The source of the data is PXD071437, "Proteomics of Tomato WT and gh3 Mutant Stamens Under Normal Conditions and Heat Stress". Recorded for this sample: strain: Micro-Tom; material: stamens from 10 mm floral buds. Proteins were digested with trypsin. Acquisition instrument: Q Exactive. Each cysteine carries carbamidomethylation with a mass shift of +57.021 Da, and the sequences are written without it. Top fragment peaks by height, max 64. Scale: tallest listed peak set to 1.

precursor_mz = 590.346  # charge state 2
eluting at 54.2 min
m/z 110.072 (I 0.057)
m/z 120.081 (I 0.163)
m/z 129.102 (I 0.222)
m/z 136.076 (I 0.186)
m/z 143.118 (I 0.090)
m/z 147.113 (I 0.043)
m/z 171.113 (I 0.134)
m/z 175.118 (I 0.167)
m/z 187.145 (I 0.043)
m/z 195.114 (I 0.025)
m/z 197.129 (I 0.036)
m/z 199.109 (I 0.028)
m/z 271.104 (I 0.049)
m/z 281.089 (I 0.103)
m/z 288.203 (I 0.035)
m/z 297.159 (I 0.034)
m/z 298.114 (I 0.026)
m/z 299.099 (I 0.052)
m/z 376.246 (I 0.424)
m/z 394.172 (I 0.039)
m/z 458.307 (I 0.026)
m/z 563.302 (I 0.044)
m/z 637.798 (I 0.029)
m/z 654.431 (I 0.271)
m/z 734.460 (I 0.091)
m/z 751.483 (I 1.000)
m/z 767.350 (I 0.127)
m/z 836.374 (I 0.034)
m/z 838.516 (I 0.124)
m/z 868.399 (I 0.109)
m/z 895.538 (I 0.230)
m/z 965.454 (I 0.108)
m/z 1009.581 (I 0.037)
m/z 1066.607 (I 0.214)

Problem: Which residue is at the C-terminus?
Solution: That is arginine (R).

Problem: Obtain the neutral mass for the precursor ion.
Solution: 1178.677 Da, where the mass equals 2 times (m/z − 1.00728).

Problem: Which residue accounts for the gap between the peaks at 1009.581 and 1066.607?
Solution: The difference is 57.026, which corresponds to glycine (G), residue mass 57.021.

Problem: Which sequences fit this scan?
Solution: {"IGNGSPPVVALR": "very high"}

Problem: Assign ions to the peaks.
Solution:
143.12: a2
171.11: b2
175.12: y1
195.11: internal PP
197.13: internal PV
288.20: y2
376.25: y7²⁺
458.31: y4
654.43: y6
734.46: y7-NH3
751.48: y7
838.52: y8
895.54: y9
1009.58: y10
1066.61: y11

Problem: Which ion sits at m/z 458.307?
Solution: m/z 458.307 is due to y4, that is, the last 4 residues (VALR), charge 1+.

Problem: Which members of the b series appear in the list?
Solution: b2.

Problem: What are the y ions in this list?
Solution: y1, y2, y4, y6, y7, y8, y9, y10 and y11.

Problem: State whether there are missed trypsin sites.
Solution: None were missed.